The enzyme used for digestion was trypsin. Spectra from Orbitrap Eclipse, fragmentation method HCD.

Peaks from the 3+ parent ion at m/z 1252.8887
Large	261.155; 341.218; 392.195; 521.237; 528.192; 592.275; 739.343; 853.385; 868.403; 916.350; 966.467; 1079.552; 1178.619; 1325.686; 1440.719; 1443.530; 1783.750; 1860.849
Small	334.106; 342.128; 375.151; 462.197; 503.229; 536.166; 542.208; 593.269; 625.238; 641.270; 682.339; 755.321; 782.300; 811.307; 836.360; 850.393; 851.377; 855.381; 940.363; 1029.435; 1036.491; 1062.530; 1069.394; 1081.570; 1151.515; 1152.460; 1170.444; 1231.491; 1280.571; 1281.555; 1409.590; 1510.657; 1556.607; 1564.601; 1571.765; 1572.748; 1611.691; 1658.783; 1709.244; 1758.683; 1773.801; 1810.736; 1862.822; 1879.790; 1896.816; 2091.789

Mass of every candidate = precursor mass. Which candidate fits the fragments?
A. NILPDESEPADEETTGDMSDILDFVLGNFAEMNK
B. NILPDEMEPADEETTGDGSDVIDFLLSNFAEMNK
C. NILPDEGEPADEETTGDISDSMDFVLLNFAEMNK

C, peptide NILPDEGEPADEETTGDISDSMDFVLLNFAEMNK.

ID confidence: 99%
Ions assigned: 261.155 (y2) | 334.106 (internal DSM) | 341.218 (b3) | 342.128 (internal PDE) | 375.151 (internal TTGD) | 392.195 (y3) | 462.197 (internal NFAE) | 503.229 (y4-H2O) | 521.237 (y4) | 528.192 (internal PDEGE) | 542.208 (internal PADEE) | 592.275 (y5) | 682.339 (b6) | 739.343 (y6) | 836.360 (y7-NH3) | 850.393 (b8-H2O) | 851.377 (b8-NH3) | 853.385 (y7) | 868.403 (b8) | 966.467 (y8) | 1036.491 (b10) | 1062.530 (y9-NH3) | 1079.552 (y9) | 1151.515 (b11) | 1178.619 (y10) | 1280.571 (b12) | 1325.686 (y11) | 1409.590 (b13) | 1440.719 (y12) | 1510.657 (b14) | 1571.765 (y13) | 1611.691 (b15) | 1658.783 (y14) | 1773.801 (y15) | 1783.750 (b17) | 1860.849 (y16) | 1879.790 (b18-NH3) | 1896.816 (b18)